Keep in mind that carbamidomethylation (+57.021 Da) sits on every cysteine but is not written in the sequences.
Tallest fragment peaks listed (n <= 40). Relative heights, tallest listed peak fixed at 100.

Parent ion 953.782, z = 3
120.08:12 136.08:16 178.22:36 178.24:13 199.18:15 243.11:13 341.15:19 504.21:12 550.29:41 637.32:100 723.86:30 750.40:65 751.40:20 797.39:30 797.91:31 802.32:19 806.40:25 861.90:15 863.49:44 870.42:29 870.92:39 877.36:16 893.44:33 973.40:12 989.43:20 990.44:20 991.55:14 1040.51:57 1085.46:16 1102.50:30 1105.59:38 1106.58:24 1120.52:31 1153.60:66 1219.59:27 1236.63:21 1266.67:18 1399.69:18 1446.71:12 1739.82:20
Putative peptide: QNPMANYTSIPNEYMNQLISPFMR
Match probability: 0.90
Modifications: none; Calculated monoisotopic mass: 2858.3190 Da; Share of listed intensity explained: 59%; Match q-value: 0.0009; Observed mass: 2858.324 Da; Residues the ladder does not order: Q1-N2, P3-I10, P11-E13, P21-R24
Assignments:
- y4, 550.29
- y5 +S, 637.32
- y6 +I, 750.40
- y7 +L, 863.49
- y8 +Q, 991.55
- y9 +N, 1105.59
- y10 +M, 1236.63
- y11 +Y, 1399.69
- y14 +PNE, 1739.82
- y14++, 870.42
- b2 +QN, 243.11
- b10, 1120.52
- y10-NH3, 1219.59
- y14-NH3++, 861.90
- b7-NH3, 802.32
- b9-H2O, 989.43
- b10-H2O, 1102.50
- int. PNE, 341.15
- int. PNEY, 504.21
- imm. F, 120.08
- imm. Y, 136.08
- y14++ 13C, 870.92
- b9-H2O 13C, 990.44

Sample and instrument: The protease here was trypsin. Which instrument and fragmentation? Orbitrap Fusion Lumos and HCD.